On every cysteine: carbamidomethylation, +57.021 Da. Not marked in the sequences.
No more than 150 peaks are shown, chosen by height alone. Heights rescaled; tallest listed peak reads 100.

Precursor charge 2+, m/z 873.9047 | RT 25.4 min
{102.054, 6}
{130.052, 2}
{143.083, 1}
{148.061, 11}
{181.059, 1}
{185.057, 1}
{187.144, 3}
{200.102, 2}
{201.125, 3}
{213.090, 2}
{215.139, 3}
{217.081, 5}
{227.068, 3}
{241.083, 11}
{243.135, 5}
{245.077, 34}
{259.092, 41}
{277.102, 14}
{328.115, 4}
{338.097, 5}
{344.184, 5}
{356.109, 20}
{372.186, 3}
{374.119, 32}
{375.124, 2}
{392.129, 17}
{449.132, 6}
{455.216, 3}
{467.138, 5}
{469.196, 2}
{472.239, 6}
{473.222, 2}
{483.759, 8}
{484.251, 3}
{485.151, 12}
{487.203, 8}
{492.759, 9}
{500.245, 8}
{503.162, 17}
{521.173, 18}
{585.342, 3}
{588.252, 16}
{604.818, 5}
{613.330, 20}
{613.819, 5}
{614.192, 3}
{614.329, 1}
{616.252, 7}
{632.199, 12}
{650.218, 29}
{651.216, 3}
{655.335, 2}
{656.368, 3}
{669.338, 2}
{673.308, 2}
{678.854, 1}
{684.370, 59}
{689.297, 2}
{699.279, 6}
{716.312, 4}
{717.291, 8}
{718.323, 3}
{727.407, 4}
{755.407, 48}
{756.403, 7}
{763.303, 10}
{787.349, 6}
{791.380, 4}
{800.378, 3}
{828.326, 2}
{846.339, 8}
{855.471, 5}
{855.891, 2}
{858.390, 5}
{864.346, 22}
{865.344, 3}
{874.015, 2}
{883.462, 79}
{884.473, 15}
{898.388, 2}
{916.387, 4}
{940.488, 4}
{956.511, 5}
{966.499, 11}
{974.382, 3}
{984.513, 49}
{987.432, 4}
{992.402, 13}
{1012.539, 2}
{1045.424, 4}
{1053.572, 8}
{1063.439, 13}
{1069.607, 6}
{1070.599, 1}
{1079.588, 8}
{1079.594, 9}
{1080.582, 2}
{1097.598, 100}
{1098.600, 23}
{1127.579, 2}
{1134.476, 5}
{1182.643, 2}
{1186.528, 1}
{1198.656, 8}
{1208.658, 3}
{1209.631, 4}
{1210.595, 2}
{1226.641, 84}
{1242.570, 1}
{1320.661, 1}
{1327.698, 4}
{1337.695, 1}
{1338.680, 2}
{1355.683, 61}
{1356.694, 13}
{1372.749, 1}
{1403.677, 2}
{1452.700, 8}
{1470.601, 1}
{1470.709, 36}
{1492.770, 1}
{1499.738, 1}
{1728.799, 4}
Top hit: DLDRIAAQTLEEDEE (prob. 0.99)
Mods: none; Elemental formula: C71H115N19O32; Calculated mass: 1745.7956 Da; Mass error: -0.4 ppm; Matched intensity: 82%; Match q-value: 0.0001; Neutral mass: 1745.795 Da
Assigned peaks:
ion	m/z
imm E	102.054
y1-H2O	130.052
int AA	143.083
y1	148.061
int TL-CO	187.144
int AQ	200.102
a2	201.125
int TL	215.139
int ED-CO	217.081
int ED-H2O	227.068
int LE	243.135
int ED	245.077
y2-H2O	259.092
y2	277.102
int TLE	344.184
int AAQT	372.186
y3-H2O	374.119
y3-H2O isotope	375.124
y3	392.129
int QTLE	472.239
int TLEE	473.222
b9-H2O^2+	483.759
b9-NH3^2+	484.251
int LEED	487.203
b9^2+	492.759
b4	500.245
y4-H2O	503.162
y4	521.173
b11-H2O^2+	604.818
b5	613.330
b11^2+	613.819
b5 isotope	614.329
y5-H2O	632.199
y5	650.218
y5 isotope	651.216
b12-H2O^2+	669.338
b6	684.370
a7	727.407
b7	755.407
y6	763.303
b14-H2O^2+	791.380
b14^2+	800.378
y7-H2O	846.339
a8	855.471
y7	864.346
y7 isotope	865.344
b8	883.462
b8 isotope	884.473
a9	956.511
b9-H2O	966.499
y8-H2O	974.382
b9	984.513
y8	992.402
y9-H2O	1045.424
y9	1063.439
a10	1069.607
b10-H2O	1079.588
b10-H2O isotope	1080.582
b10	1097.598
b10 isotope	1098.600
y10	1134.476
b11-NH3	1209.631
b11	1226.641
b12	1355.683
b12 isotope	1356.694
y12	1403.677
b13-H2O	1452.700
b13	1470.709

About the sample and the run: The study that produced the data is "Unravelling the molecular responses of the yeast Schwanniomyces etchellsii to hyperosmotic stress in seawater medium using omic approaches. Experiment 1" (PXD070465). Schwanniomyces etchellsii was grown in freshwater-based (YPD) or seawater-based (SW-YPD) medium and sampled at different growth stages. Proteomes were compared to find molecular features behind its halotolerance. Sample conditions: organism: Schwanniomyces etchellsii; strain: CECT 11406; material: yeast cells. The proteins underwent trypsin digestion. The spectra were recorded on TripleTOF 6600+.